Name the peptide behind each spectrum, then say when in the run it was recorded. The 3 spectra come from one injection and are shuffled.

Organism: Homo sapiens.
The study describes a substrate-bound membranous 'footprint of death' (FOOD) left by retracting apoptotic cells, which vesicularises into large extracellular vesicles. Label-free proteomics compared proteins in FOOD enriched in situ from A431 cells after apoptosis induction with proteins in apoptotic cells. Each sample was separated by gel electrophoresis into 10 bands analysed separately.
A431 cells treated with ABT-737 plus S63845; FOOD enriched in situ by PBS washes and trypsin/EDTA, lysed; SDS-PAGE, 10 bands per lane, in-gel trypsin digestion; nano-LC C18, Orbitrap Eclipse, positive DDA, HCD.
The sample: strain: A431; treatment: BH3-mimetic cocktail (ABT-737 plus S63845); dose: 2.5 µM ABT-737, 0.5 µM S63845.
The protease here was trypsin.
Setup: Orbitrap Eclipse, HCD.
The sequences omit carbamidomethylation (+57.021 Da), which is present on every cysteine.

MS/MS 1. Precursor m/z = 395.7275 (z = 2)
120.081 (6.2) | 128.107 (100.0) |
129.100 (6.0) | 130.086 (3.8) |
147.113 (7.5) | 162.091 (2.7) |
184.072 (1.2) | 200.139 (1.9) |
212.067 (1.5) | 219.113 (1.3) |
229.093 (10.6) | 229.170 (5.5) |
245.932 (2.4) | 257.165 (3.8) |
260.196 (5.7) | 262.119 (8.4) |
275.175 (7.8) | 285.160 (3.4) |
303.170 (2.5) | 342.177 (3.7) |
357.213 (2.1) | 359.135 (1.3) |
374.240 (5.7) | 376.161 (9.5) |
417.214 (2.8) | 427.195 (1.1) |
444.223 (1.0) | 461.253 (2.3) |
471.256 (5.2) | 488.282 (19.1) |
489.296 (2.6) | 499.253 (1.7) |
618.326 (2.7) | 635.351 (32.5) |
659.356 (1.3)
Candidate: KSSMPIK (good)
Peak annotations:
y(1)-NH3 130.086
y(1) 147.113
y(2) 260.196
a(3) 275.175
b(3)-H2O 285.160
b(3) 303.170
y(4)-NH3 471.256
y(4) 488.282
RT (min): 36.6

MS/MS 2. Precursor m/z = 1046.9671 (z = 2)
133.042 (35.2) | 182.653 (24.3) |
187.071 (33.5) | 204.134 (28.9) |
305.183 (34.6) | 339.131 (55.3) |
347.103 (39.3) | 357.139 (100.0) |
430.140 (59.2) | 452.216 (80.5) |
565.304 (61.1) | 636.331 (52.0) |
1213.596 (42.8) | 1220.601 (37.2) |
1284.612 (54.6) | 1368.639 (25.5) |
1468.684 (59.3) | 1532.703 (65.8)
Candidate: ADCTITM[+15.9949]ADSDFLALM[+15.9949]TGK (firm)
Peak annotations:
C(cam) immonium 133.042
b(2) 187.071
y(2) 204.134
y(3) 305.183
b(3) 347.103
b(4)-H2O 430.140
y(4) 452.216
y(5) 565.304
y(6) 636.331
y(11) 1213.596
y(12) 1284.612
y(14) 1532.703
RT (min): 38.8

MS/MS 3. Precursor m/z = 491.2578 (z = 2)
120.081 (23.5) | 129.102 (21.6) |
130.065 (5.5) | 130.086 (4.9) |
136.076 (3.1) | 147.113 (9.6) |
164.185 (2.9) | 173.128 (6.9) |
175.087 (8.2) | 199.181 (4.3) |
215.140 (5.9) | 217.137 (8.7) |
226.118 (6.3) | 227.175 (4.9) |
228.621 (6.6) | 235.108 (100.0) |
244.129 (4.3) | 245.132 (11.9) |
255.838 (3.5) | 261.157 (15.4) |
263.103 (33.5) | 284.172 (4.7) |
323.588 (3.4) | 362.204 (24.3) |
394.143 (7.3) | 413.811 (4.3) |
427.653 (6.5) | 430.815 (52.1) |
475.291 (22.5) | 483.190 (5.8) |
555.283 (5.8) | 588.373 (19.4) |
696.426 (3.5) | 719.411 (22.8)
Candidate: DFMLITNK (firm)
Peak annotations:
F immonium 120.081
y(1)-H2O 129.102
y(1)-NH3 130.086
y(1) 147.113
int(LI-CO) 199.181
int(IT) 215.140
int(ML-CO) 217.137
int(LI) 227.175
a(2) 235.108
y(2)-NH3 244.129
int(ML) 245.132
y(2) 261.157
b(2) 263.103
y(3) 362.204
b(3) 394.143
y(4) 475.291
y(5) 588.373
y(6) 719.411
RT (min): 35.0